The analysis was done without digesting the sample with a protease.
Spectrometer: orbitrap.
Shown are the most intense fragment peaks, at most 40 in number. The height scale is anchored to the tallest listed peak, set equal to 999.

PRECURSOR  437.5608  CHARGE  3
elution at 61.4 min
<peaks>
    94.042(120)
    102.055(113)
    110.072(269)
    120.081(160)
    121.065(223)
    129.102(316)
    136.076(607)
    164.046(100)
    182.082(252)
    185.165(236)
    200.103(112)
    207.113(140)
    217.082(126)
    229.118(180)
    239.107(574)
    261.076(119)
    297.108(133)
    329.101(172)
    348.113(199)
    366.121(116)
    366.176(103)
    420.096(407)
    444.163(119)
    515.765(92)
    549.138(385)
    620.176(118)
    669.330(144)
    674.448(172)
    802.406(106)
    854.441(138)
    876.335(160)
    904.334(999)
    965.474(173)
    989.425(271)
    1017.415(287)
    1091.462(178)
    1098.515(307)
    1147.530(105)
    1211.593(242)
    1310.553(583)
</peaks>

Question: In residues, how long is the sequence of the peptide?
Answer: The peptide has 11 residues.

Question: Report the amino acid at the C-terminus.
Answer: Tyrosine [Y].

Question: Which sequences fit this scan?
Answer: VLDEGKMKLDY - secure

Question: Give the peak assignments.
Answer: imm. E = 102.06 | imm. Y = 136.08 | y1 = 182.08 | a2 = 185.17 | y2 = 297.11 | y5 = 669.33 | y7 = 854.44 | y8-18 = 965.47 | y9 = 1098.52 | y10 = 1211.59

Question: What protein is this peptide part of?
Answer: Small ribosomal subunit protein uS4 (RPS9, P46781), residues 86 to 96.

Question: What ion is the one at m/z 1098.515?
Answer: The peak at m/z 1098.515 is assigned to y9, which represents the last 9 residues (DEGKMKLDY), charge 1+.